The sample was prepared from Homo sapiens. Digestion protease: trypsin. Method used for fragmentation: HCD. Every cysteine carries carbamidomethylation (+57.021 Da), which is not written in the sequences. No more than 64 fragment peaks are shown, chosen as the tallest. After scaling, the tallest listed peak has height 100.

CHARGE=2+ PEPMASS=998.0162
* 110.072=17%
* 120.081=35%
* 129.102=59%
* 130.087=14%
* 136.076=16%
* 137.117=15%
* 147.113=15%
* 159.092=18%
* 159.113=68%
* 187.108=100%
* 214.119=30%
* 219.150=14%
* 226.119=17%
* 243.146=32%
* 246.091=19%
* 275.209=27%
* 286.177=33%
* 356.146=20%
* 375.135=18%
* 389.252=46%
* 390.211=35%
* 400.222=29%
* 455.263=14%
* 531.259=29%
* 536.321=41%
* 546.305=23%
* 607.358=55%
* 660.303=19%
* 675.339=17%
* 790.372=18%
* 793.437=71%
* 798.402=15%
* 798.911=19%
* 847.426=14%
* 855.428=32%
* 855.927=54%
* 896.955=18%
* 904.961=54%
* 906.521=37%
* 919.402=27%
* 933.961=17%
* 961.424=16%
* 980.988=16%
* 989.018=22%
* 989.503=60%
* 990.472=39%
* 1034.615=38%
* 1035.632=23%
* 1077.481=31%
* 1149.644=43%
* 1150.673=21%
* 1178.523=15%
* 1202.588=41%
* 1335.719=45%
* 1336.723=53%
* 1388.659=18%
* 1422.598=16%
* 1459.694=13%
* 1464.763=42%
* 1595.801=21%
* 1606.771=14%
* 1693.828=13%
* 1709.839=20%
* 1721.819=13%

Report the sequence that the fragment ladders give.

The precursor ion at m/z 998.0162 carries charge 2+, so its neutral mass is 1994.018 Da.

Here is the y series, read from the C-terminus and starting from water plus a proton (19.018):
y1 147.113: +128.095 = K
y2 275.209: +128.096 = K
y3 389.252: +114.043 = N
y4 536.321: +147.069 = F
y5 607.358: +71.037 = A
y6 793.437: +186.079 = W
y7 906.521: +113.084 = L/I
y8 1034.615: +128.094 = K
y9 1149.644: +115.029 = D
y10 1335.719: +186.075 = W
y11 1464.763: +129.044 = E
y12 1595.801: +131.038 = M
y13 1709.839: +114.038 = N
MH+ - last y ion: 285.19 = a gap of unknown composition

b series from the N-terminal end, starting value H+ (1.007):
b2 187.108: +186.101 = a gap consistent with S + V
b3 286.177: +99.069 = V
b4 400.222: +114.045 = N
b5 531.259: +131.037 = M
b6 660.303: +129.044 = E
b? 1202.588: +542.285 = a gap of unknown composition
b? 1388.659: +186.071 = W
b? 1459.694: +71.035 = A
b? 1606.771: +147.077 = F
Beyond the last b ion, up to the whole peptide (MH+, less water): 370.24 = a gap of unknown composition

Result: <186.101>VNMEWDKLWAFNKK, incomplete where a mass is shown. Any L could be I.

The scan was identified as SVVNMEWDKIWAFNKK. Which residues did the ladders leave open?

- SV: calculated 186.100, observed 186.101
The whole peptide comes to 1994.008 Da, against 1994.018 measured.

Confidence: confident, 99%
Fragment assignments: y1 = 147.113, y2 = 275.209, y3 = 389.252, y4 = 536.321, y5 = 607.358, y6 = 793.437, y7 = 906.521, y8 = 1034.615, y9 = 1149.644, y10 = 1335.719, y11 = 1464.763, y12 = 1595.801, y12²⁺ = 798.402, y13 = 1709.839, y13²⁺ = 855.428, y14²⁺ = 904.961, b2 = 187.108, b3 = 286.177, b4 = 400.222, b5 = 531.259, b6 = 660.303, b10 = 1202.588, b11 = 1388.659, b12 = 1459.694, b13 = 1606.771, y1-H2O = 129.102, y1-NH3 = 130.087, a2 = 159.113, p-H2O²⁺ = 989.018, p-NH3²⁺ = 989.503, int VN = 214.119, int NK = 243.146, int NM = 246.091, int NME = 375.135, immonium F = 120.081, immonium W = 159.092, y13²⁺+i = 855.927, y10+i = 1336.723